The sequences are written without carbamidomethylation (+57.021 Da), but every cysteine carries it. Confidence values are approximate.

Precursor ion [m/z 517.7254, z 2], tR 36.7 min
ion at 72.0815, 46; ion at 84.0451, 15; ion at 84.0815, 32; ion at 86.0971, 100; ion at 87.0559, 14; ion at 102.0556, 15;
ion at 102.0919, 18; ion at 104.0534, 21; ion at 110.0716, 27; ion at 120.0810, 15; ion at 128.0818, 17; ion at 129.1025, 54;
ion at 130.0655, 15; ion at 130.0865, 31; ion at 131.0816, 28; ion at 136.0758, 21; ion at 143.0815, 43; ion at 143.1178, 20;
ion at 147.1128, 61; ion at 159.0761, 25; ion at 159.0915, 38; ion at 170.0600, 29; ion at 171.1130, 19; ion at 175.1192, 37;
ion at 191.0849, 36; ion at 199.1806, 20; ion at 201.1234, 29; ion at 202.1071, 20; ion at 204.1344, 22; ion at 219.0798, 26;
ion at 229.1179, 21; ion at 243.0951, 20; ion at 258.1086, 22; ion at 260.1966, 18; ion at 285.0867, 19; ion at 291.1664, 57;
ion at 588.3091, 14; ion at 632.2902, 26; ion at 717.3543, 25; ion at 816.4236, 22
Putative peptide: WDTPGDSEK - probable
Mods: none
Observed mass: 1033.436 Da
Stretches of unproven order: W1-T3, P4-E8
Ions assigned:
y1	147.11
y6	632.29
y1-H2O	129.10
y1-NH3	130.09
E-H2O immonium	84.05
K-NH3 immonium	84.08
E immonium	102.06
W immonium	159.09

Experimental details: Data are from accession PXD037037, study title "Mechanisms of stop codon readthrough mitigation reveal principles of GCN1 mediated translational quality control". Organisms in this study: Caenorhabditis elegans and Homo sapiens. Protease used: trypsin. How were the spectra acquired? On Q Exactive HF, using HCD.